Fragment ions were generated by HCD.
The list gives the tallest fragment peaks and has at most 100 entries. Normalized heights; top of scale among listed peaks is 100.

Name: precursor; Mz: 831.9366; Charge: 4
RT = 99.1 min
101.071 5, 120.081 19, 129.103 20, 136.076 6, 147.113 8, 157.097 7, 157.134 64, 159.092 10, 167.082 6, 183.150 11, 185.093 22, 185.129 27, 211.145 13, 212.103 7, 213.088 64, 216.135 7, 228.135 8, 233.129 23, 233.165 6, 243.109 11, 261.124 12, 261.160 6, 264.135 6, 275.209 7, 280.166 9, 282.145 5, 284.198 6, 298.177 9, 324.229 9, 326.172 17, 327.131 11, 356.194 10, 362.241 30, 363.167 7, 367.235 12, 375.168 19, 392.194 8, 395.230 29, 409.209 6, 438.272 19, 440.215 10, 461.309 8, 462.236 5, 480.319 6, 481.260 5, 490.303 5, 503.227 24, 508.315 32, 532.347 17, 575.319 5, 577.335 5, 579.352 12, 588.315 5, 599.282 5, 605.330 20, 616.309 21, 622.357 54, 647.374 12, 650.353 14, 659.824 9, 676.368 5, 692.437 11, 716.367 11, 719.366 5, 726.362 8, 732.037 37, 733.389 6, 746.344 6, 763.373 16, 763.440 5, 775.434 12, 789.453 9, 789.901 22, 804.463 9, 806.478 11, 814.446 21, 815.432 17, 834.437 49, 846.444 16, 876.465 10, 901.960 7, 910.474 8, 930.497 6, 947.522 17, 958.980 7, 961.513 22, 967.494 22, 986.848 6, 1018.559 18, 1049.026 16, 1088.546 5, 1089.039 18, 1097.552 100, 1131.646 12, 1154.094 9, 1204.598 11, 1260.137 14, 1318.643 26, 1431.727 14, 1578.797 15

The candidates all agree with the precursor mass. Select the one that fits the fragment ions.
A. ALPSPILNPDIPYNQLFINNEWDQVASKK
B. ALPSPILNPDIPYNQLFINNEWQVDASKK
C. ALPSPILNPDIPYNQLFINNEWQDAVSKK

C fits best.

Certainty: 0.99
Assigned peaks:
- 101.071: immonium Q
- 120.081: immonium F
- 129.103: y1-H2O
- 136.076: immonium Y
- 147.113: y1
- 157.097: PS-CO internal
- 157.134: a2
- 159.092: immonium W
- 167.082: PS-H2O internal
- 183.150: LP-CO internal
- 185.093: PS internal
- 185.129: b2
- 211.145: LP internal
- 212.103: NP internal
- 213.088: PD internal
- 216.135: SK internal
- 228.135: LN internal
- 233.129: PY-CO internal
- 233.165: LF-CO internal
- 243.109: NQ internal
- 261.124: PY internal
- 261.160: LF internal
- 264.135: PSP-H2O internal
- 275.209: y2
- 280.166: LPS-H2O internal
- 282.145: PSP internal
- 298.177: LPS internal
- 324.229: PIL internal
- 326.172: PDI internal
- 327.131: NPD internal
- 356.194: NQL internal
- 362.241: y3
- 375.168: PYN internal
- 395.230: LPSP internal
- 438.272: PILN internal
- 440.215: y11+++
- 461.309: y4
- 481.260: y8++
- 503.227: PYNQ internal
- 508.315: PSPIL internal
- 532.347: y5
- 579.352: b6
- 616.309: PYNQL internal
- 622.357: PSPILN internal
- 647.374: y6
- 650.353: PILNPD internal
- 659.824: y11++
- 692.437: b7
- 716.367: y12++
- 732.037: y18+++
- 775.434: y7
- 789.453: b8-NH3
- 789.901: y13++
- 806.478: b8
- 846.444: y14++
- 901.960: y15-NH3++
- 910.474: y15++
- 958.980: y16-NH3++
- 961.513: y8
- 967.494: y16++
- 1018.559: b10
- 1049.026: y17++
- 1088.546: y18-H2O++
- 1089.039: y18-NH3++
- 1097.552: y18++
- 1131.646: b11
- 1154.094: y19++
- 1204.598: y10
- 1260.137: y21++
- 1318.643: y11
- 1431.727: y12
- 1578.797: y13